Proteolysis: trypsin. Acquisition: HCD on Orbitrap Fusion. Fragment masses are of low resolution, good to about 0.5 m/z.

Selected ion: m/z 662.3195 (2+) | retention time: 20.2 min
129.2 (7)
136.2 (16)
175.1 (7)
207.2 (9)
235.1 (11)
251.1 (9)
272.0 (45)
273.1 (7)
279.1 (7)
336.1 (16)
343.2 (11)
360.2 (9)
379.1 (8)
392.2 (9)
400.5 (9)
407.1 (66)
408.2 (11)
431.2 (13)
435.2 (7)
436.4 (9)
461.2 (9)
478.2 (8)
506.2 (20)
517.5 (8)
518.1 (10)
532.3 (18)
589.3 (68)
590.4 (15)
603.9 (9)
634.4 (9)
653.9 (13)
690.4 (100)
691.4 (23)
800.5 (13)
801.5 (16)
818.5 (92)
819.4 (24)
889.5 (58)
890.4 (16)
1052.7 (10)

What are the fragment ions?
y1+ +R	175.1
y3+ +NA	360.2
y4+ +A	431.2
y5+ +T	532.3
y6+ +G	589.3
y7+ +T	690.4
y8+ +Q	818.5
y9+ +A	889.5
b3+ +VGD	272.0
b4+ +Y	435.2
b5+ +A	506.2
b6+ +Q	634.4
y3-NH3+	343.2
y8-NH3+	801.5
y9-H2O++	436.4
y12-H2O++	603.9
a2+	129.2
a4+	407.1
a5+	478.2
immonium Y	136.2
y6+ 13C	590.4
y7+ 13C	691.4
y8+ 13C	819.4
y9+ 13C	890.4

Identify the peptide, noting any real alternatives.
1. VGDYAQTGTANAR, probability 0.99

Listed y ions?
y1, y3, y4, y5, y6, y7, y8 and y9.